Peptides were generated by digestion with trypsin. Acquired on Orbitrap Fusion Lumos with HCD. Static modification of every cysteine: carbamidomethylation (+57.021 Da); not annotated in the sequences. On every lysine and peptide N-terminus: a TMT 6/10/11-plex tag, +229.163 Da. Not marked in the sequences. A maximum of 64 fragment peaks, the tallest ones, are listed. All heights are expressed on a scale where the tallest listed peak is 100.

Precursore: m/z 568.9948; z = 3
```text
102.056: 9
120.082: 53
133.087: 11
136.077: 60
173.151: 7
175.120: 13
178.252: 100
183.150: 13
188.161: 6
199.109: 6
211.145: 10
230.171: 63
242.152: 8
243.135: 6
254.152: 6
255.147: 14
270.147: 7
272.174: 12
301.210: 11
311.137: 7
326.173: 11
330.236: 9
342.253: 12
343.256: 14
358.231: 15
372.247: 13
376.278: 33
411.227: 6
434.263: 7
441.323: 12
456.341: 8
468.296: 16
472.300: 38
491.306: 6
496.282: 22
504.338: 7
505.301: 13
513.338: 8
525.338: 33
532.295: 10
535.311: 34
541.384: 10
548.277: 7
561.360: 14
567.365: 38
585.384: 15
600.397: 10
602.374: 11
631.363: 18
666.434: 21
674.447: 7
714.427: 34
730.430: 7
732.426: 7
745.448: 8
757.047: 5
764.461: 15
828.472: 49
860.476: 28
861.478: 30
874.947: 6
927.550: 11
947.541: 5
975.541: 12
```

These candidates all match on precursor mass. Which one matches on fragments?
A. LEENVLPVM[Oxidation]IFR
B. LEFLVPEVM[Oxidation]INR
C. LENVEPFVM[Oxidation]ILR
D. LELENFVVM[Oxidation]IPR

Candidate D: LELENFVVM[Oxidation]IPR. Matches among the b and y ions: 4 for A, 3 for B, 3 for C and 11 for D.

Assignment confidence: secure
Ion assignments: 175.120 -> y1; 272.174 -> y2; 532.295 -> y4; 631.363 -> y5; 730.430 -> y6; 343.256 -> b1; 472.300 -> b2; 585.384 -> b3; 714.427 -> b4; 828.472 -> b5; 975.541 -> b6; 255.147 -> y2-NH3; 468.296 -> y4-CH4SO; 567.365 -> y5-CH4SO; 666.434 -> y6-CH4SO; 860.476 -> y7-NH3; 927.550 -> y8-CH4SO; 947.541 -> a6; 102.056 -> immonium E; 120.082 -> immonium F; 230.171 -> whole tag; 861.478 -> y7-NH3 isotope